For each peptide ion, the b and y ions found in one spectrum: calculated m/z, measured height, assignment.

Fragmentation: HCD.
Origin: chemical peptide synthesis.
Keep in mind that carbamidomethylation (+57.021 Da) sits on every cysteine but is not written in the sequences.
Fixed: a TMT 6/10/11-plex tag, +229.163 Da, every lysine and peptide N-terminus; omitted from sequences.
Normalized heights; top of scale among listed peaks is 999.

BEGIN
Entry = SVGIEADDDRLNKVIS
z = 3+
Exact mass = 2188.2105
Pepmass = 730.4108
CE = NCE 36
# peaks
picco 106.050 int. 10 y1
picco 219.134 int. 30 y2
picco 317.202 int. 200 b1
picco 318.202 int. 20 y3
picco 416.271 int. 150 b2
picco 473.292 int. 150 b3
picco 529.848 int. 410 y7++
picco 586.376 int. 170 b4
picco 587.361 int. 999 y8++
picco 644.323 int. 70 b10++
picco 644.875 int. 350 y9++
picco 675.460 int. 30 y4
picco 700.865 int. 20 b11++
picco 715.419 int. 250 b5
picco 737.907 int. 180 y11++
picco 757.886 int. 30 b12++
picco 786.456 int. 70 b6
picco 789.503 int. 60 y5
picco 802.428 int. 40 y12++
picco 858.970 int. 40 y13++
picco 887.481 int. 70 y14++
picco 901.483 int. 190 b7
picco 902.587 int. 40 y6
picco 937.015 int. 60 y15++
picco 1131.537 int. 70 b9
END

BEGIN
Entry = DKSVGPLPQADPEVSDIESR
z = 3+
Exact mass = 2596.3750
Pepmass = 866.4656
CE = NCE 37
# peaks
picco 175.119 int. 140 y1
picco 262.151 int. 420 y2
picco 345.197 int. 140 b1
picco 351.731 int. 40 b2++
picco 391.194 int. 70 y3
picco 395.247 int. 220 b3++
picco 444.781 int. 250 b4++
picco 473.292 int. 939 b5++
picco 504.278 int. 509 y4
picco 516.254 int. 50 y9++
picco 521.818 int. 619 b6++
picco 578.361 int. 959 b7++
picco 619.305 int. 40 y5
picco 626.887 int. 50 b8++
picco 690.916 int. 160 b9++
picco 702.455 int. 60 b2
picco 706.337 int. 150 y6
picco 721.842 int. 40 y13++
picco 726.435 int. 50 b10++
picco 783.948 int. 180 b11++
picco 789.487 int. 120 b3
picco 805.405 int. 170 y7
picco 888.555 int. 130 b4
picco 934.448 int. 50 y8
picco 945.577 int. 170 b5
picco 1031.500 int. 999 y9
picco 1042.630 int. 40 b6
picco 1146.527 int. 80 y10
picco 1155.714 int. 170 b7
picco 1217.564 int. 70 y11
picco 1345.623 int. 20 y12
picco 1442.676 int. 60 y13
END

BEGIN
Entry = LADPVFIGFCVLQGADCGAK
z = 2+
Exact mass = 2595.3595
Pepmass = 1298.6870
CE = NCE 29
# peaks
picco 343.254 int. 70 b1
picco 376.276 int. 80 y1
picco 414.291 int. 70 b2
picco 447.313 int. 20 y2
picco 504.334 int. 40 y3
picco 529.318 int. 999 b3
picco 626.371 int. 20 b4
picco 664.365 int. 170 y4
picco 725.440 int. 150 b5
picco 779.392 int. 60 y5
picco 850.429 int. 20 y6
picco 872.508 int. 140 b6
picco 907.451 int. 160 y7
picco 985.592 int. 220 b7
picco 1034.531 int. 40 y17++
picco 1035.509 int. 70 y8
picco 1042.613 int. 40 b8
picco 1148.593 int. 100 y9
picco 1189.682 int. 40 b9
picco 1247.661 int. 20 y10
picco 1349.713 int. 20 b10
picco 1407.692 int. 80 y11
picco 1448.781 int. 40 b11
picco 1554.761 int. 40 y12
picco 1561.865 int. 50 b12
picco 1611.782 int. 230 y13
picco 1689.924 int. 40 b13
picco 1724.866 int. 60 y14
picco 1871.935 int. 60 y15
picco 1933.009 int. 40 b16
END

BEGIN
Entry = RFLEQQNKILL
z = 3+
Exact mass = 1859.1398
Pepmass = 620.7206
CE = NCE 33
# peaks
picco 132.102 int. 154 y1
picco 193.639 int. 154 b1++
picco 245.186 int. 461 y2
picco 323.716 int. 77 b3++
picco 386.271 int. 77 b1
picco 388.237 int. 999 b4++
picco 452.266 int. 384 b5++
picco 516.295 int. 768 b6++
picco 573.317 int. 615 b7++
picco 715.528 int. 307 y4
picco 737.945 int. 154 y10++
picco 751.946 int. 845 b8++
picco 775.466 int. 231 b4
picco 808.488 int. 768 b9++
picco 829.571 int. 384 y5
picco 865.030 int. 154 b10++
picco 903.525 int. 154 b5
picco 957.629 int. 154 y6
picco 1085.688 int. 154 y7
END